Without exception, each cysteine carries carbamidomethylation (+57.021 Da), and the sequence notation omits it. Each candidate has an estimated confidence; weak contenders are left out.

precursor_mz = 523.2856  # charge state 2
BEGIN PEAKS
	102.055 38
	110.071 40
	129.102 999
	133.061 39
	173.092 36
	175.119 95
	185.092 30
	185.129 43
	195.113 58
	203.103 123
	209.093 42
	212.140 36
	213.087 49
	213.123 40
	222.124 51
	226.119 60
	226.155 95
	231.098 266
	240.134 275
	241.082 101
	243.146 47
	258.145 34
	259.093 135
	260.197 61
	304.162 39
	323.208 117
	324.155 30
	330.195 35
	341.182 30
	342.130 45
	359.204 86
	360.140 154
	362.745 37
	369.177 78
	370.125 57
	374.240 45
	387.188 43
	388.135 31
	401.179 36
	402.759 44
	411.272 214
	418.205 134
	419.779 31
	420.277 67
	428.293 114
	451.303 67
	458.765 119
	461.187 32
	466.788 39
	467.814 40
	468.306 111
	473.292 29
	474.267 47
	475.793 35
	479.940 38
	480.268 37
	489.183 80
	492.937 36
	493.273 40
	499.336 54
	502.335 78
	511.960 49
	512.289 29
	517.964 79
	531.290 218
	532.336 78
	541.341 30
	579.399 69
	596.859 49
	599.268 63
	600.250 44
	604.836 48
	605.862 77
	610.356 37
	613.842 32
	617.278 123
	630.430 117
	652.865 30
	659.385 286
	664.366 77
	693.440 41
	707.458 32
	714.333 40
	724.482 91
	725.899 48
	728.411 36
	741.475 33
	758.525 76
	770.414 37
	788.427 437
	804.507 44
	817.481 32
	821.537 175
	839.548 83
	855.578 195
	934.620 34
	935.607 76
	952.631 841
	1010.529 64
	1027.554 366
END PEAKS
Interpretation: EKEKLNER
Confidence in the match: 0.99
Mods: none | Explained intensity: 21% | Measured neutral mass: 1044.557 Da | Peptide ends: one end was not made by the enzyme
Annotated peaks: 102.055 a1 | 175.119 y1 | 240.134 b2-H2O | 258.145 b2 | 304.162 y2 | 330.195 y5^2+ | 369.177 b3-H2O | 387.188 b3 | 401.179 y3-NH3 | 418.205 y3 | 458.765 y7^2+ | 531.290 y4 | 610.356 b5-H2O | 659.385 y5 | 770.414 y6-H2O | 788.427 y6

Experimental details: The sample derives from Caenorhabditis elegans. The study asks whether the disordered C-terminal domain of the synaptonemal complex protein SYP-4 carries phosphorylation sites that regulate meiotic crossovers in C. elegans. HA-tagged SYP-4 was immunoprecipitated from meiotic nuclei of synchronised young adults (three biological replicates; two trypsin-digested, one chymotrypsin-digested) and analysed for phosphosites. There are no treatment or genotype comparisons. Sample conditions: strain: syp-4::ha(ie29); gfp::cosa-1(meIs8); genotype: HA-tagged SYP-4, GFP-tagged COSA-1; material: meiotic nuclei from germline; time: young adult (48 hours after L1); medium: peptone-enriched nematode growth medium with E. coli OP50; treatment: bait: anti-HA antibody (SYP-4::HA); extract: anti-HA immunoprecipitation, in-gel digestion. Digestion was done with chymotrypsin.